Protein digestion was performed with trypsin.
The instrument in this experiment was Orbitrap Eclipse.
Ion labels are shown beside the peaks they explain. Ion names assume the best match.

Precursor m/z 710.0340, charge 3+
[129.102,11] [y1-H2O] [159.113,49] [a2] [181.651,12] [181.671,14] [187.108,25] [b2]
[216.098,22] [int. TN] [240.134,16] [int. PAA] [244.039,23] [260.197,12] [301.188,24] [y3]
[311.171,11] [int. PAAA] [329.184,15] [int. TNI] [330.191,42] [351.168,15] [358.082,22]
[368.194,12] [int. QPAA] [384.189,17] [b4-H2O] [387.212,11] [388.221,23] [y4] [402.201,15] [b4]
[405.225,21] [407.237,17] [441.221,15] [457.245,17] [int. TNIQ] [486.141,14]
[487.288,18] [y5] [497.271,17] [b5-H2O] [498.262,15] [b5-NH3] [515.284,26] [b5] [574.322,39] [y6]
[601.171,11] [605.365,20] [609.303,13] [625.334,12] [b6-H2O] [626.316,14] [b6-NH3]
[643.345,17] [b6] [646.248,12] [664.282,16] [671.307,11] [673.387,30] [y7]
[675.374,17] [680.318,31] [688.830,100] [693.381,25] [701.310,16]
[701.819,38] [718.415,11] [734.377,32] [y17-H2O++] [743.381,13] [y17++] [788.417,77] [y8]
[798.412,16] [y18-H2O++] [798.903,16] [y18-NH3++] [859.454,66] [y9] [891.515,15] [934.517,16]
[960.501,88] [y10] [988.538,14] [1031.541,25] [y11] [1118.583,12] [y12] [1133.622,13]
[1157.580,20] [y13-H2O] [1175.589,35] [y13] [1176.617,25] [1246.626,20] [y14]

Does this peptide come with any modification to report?
No, none.

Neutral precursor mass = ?
Neutral mass: 2127.080 Da; formula: (m/z − 1.00728) × 3.

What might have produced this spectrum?
SVTNIQPAAAGSATADVSVSGPK
Confidence: 99%

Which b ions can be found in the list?
b2, b4, b5 and b6.